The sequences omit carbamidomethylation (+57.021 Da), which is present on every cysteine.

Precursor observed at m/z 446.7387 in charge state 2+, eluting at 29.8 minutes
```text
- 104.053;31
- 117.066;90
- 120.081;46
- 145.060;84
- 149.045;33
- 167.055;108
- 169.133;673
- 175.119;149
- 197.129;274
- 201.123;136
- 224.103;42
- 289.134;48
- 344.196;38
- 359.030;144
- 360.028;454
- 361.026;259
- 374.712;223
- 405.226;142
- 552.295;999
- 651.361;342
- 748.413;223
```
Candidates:
  GSPVFVMR: 99%
PTMs: none
Formula: C40H65N11O10S
Theoretical neutral mass: 891.4637 Da
Intensity explained: 75%
Protein match: Acetyl-coA carboxylase (BN1205_071180, V4YZX5)
Protein's organism: Toxoplasma gondii
Ions assigned:
```text
- 104.053;31 imm M
- 117.066;90 a2+
- 120.081;46 imm F
- 145.060;84 b2+
- 149.045;33 none
- 167.055;108 none
- 169.133;673 PV-CO internal
- 175.119;149 y1+
- 197.129;274 PV internal
- 201.123;136 none
- 224.103;42 b3-H2O+
- 289.134;48 y2-NH3+
- 344.196;38 PVF internal
- 359.030;144 none
- 360.028;454 none
- 361.026;259 none
- 374.712;223 y6++
- 405.226;142 y3+
- 552.295;999 y4+
- 651.361;342 y5+
- 748.413;223 y6+
```

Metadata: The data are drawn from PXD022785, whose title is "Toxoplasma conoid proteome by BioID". Sampled organism(s): Toxoplasma gondii RH. Conditions of this sample: strain: RH Δku80 TATi; material: tachyzoites; treatment: biotin; dose: 150 µM; time: 24 h; medium: ED1 medium in human foreskin fibroblasts; extract: streptavidin pulldown. The sample was digested using trypsin. The mass spectrometer used for acquisition was Q Exactive.